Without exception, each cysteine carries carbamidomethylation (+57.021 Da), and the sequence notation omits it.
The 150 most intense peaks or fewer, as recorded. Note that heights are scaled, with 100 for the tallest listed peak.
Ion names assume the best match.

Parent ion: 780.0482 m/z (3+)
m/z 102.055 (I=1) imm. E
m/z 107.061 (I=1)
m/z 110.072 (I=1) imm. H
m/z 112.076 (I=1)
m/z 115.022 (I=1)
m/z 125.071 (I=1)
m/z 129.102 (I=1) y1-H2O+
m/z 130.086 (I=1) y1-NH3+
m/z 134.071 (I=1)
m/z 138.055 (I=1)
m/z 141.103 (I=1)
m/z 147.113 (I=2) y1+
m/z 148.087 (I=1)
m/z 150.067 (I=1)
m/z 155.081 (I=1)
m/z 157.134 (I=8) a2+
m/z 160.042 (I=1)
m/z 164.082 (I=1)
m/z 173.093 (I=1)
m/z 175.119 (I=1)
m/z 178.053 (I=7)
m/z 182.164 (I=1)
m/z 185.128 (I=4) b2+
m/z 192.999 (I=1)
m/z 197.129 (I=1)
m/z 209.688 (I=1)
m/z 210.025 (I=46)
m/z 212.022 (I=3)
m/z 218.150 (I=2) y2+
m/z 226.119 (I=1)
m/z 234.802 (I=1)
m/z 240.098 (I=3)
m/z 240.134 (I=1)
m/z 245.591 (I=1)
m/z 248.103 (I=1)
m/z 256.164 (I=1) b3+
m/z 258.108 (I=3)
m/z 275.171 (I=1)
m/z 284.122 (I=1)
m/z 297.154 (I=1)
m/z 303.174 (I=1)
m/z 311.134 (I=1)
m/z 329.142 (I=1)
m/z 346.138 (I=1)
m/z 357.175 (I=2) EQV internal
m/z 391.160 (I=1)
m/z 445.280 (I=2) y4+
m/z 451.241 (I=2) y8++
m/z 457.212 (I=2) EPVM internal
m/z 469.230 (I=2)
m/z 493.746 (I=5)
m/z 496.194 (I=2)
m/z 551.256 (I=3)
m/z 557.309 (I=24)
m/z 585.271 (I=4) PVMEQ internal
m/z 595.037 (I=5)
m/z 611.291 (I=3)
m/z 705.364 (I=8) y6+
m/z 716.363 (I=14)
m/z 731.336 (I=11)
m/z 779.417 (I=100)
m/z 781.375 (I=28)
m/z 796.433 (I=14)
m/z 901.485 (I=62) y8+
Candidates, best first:
#1 AIATEEHDNKQAEPVMEQVAK, probability 90%
Modified residues: none; Precursor error: -1.8 ppm; Share of listed intensity explained: 26%; Backbone bonds with an ion: 7 of 20; Source protein: peptidylprolyl isomerase (CHLRE_02g092250v5, A0A2K3E1B6); Species: Chlamydomonas reinhardtii; Order not fixed by the main ion series: A1-I2, T4-E13, P14-V15, M16-E17, Q18-V19

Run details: The analysed material came from Chlamydomonas reinhardtii. Sample details: material: isolated lipid droplets; treatment: nitrogen starvation; genotype: wild type. Protease for the digest: trypsin. Run on Q Exactive HF.